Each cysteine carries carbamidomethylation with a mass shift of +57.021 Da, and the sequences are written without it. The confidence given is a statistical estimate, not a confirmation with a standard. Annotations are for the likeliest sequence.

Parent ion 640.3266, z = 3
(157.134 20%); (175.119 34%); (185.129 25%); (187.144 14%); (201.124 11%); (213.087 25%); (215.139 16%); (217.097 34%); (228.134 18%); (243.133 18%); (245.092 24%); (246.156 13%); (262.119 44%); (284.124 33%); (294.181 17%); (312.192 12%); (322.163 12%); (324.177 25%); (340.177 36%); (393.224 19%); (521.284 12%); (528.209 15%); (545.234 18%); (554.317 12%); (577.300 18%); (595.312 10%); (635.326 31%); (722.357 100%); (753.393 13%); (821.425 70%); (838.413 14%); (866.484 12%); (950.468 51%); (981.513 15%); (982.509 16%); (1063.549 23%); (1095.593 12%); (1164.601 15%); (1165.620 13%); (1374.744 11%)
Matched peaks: y1 (175.119) | y2 (246.156) | y3 (393.224) | y4 (521.284) | y5 (635.326) | y6 (722.357) | y7 (821.425) | y8 (950.468) | y9 (1063.549) | y10 (1164.601) | y12 (1374.744) | b2 (262.119) | b5 (545.234) | b2-NH3 (245.092) | b5-NH3 (528.209) | b8-H2O (838.413) | int(LT-CO) (187.144) | int(PD) (213.087) | int(LT) (215.139) | int(LE) (243.133) | int(PDA) (284.124) | int(PLT-H2O) (294.181) | int(PLT) (312.192) | int(PLTLE) (554.317) | int(PDAPLT) (595.312)
Leading candidate: FNPDAPLTLEVSNQFAR
Probability: 0.99
Mods: none | Mass error: -0.3 ppm | Cleavages seen: 12 of 16 | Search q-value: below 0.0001 | From protein: Uncharacterized protein (MXAN_1916, Q1DB13) | Neutral mass: 1917.958 Da | Order not fixed by the main ion series: F1-N2, P3-A5, P6-L7

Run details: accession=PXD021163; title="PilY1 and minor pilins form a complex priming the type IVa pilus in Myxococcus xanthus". Biological source: Myxococcus xanthus DK 1622. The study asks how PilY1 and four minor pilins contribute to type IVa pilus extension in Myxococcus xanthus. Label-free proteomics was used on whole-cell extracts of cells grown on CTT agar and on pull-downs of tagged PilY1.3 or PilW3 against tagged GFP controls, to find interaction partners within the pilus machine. Cells lysed in 2% SLS at 95 °C, reduced (TCEP), alkylated (iodoacetamide), acetone precipitated, trypsin digested, C18 desalted; nanoLC C18 120 min gradient on Q Exactive Plus, data-dependent MS/MS, label-free quantification (iBAQ). Sample details: strain: DK1622 derivative. Proteins were digested with trypsin.